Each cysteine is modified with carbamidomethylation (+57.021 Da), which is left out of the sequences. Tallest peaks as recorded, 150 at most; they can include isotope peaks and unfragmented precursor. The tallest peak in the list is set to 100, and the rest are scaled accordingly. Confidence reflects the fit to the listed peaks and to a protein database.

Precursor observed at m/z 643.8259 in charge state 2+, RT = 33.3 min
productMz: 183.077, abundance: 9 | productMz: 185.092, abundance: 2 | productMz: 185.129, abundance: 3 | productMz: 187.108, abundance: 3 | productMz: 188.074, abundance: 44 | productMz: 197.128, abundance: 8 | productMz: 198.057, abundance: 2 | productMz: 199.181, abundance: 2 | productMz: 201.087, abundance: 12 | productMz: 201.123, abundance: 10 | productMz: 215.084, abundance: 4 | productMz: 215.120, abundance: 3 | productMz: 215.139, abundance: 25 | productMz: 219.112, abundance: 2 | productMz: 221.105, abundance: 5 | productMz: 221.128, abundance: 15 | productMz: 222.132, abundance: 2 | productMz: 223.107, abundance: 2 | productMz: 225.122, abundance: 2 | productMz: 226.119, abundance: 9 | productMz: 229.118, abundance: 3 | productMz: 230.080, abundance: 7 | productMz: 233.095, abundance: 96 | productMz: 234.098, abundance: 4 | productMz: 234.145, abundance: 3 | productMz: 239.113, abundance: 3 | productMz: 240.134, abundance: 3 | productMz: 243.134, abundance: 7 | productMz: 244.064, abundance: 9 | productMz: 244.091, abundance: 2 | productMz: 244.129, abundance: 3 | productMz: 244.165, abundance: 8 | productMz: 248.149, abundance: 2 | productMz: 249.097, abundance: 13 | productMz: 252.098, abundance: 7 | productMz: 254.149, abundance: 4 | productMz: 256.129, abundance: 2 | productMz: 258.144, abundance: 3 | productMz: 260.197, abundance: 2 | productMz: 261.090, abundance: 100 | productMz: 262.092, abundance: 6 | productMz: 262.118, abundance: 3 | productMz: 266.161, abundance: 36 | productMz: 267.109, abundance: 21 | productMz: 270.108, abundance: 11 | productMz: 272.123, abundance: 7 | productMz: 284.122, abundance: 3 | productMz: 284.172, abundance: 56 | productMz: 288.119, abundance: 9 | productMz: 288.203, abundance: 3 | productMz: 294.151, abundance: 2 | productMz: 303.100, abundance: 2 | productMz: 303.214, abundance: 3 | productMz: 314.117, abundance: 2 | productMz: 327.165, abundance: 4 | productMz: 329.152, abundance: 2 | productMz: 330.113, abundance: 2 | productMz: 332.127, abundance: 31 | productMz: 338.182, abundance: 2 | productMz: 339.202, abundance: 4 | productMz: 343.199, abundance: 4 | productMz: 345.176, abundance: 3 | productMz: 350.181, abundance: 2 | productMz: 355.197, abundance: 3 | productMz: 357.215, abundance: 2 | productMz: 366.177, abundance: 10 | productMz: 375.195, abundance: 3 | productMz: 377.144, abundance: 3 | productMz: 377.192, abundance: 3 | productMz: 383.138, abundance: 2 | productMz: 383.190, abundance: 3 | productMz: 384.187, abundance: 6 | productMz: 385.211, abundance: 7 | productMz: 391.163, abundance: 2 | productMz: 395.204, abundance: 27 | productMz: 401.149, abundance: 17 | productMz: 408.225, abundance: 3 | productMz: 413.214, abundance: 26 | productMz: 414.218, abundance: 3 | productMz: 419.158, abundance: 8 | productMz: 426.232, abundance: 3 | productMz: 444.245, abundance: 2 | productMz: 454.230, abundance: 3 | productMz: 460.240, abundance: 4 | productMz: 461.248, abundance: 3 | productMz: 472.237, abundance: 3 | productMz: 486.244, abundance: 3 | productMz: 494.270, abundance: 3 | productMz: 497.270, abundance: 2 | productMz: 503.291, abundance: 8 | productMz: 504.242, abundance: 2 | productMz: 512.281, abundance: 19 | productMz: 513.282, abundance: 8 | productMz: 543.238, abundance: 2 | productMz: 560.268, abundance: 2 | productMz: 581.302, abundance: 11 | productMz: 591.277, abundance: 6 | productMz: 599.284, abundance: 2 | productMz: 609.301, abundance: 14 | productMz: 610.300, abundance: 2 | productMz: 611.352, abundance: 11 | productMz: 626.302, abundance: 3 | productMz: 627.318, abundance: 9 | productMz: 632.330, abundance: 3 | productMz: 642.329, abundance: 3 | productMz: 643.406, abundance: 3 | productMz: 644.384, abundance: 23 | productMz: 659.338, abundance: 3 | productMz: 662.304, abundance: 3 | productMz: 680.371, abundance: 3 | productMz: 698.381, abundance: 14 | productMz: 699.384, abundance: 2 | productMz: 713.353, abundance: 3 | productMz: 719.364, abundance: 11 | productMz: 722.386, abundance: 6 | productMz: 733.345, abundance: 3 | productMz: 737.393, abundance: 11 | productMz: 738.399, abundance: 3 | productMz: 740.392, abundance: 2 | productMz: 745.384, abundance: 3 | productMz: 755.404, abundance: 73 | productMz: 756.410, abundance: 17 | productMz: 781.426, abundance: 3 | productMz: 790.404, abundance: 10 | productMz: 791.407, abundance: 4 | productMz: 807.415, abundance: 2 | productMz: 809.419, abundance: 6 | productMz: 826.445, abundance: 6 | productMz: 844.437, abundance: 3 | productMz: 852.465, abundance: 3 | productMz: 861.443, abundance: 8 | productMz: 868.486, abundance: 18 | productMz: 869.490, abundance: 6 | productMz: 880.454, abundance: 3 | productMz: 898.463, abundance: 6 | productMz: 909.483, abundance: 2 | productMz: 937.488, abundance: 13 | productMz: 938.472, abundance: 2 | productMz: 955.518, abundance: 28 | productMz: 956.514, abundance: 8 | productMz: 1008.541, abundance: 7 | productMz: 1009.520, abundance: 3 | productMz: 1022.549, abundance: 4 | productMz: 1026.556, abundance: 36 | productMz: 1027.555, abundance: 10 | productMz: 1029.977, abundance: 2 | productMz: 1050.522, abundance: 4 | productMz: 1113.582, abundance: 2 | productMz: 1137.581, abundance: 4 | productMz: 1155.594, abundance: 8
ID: MEASLGSVVEHK - 99%
Mods: none
Chemical formula: C54H91N15O19S
Precursor mass error: +2.8 ppm
Share of listed intensity explained: 64%
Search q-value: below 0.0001
Protein's organism: Leishmania mexicana
Precursor neutral mass: 1285.637 Da
Fragment assignments: y2 at 284.17, y3 at 413.21, y4 at 512.28, y5 at 611.35, y6 at 698.38, y7 at 755.40, y8 at 868.49, y9 at 955.52, y10 at 1026.56, y11 at 1155.59, b2 at 261.09, b3 at 332.13, b4 at 419.16, y2-H2O at 266.16, y3-H2O at 395.20, y4-H2O at 494.27, y6-H2O at 680.37, y7-H2O at 737.39, y8-NH3^2 at 426.23, y10-H2O at 1008.54, y10-NH3 at 1009.52, y11-H2O at 1137.58, b3-H2O at 314.12, b4-H2O at 401.15, a2 at 233.10, a4 at 391.16, internal EA-H2O at 183.08, internal SV at 187.11, internal EA at 201.09, internal SL at 201.12, internal GSV-H2O at 226.12, internal VE at 229.12, internal EH-CO at 239.11, internal SLG-H2O at 240.13, internal GSV at 244.13, internal EH-H2O at 249.10, internal SLG at 258.14, internal EH at 267.11, internal EAS-H2O at 270.11, internal EAS at 288.12, internal GSVV at 343.20, internal SLGS at 345.18, internal LGSV at 357.22, internal VEH at 366.18, a2 13C at 234.10, b2 13C at 262.09, y3 13C at 414.22, y4 13C at 513.28, y6 13C at 699.38, y7-H2O 13C at 738.40, y7 13C at 756.41, y8 13C at 869.49, y9 13C at 956.51, y10 13C at 1027.56

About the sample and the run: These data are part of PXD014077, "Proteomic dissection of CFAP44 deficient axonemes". The sample originates from Leishmania mexicana MHOM/GT/2001/U1103. Conditions of this sample: strain: MHOM/GT/2001/U1103 Cas9 T7; material: flagellar skeletons (axonemes) of promastigotes; genotype: parental (Cas9 T7); extract: detergent- and salt-insoluble flagellar skeleton fraction. Cleavage enzyme: trypsin. Acquisition details: instrument Q Exactive, fragmentation HCD.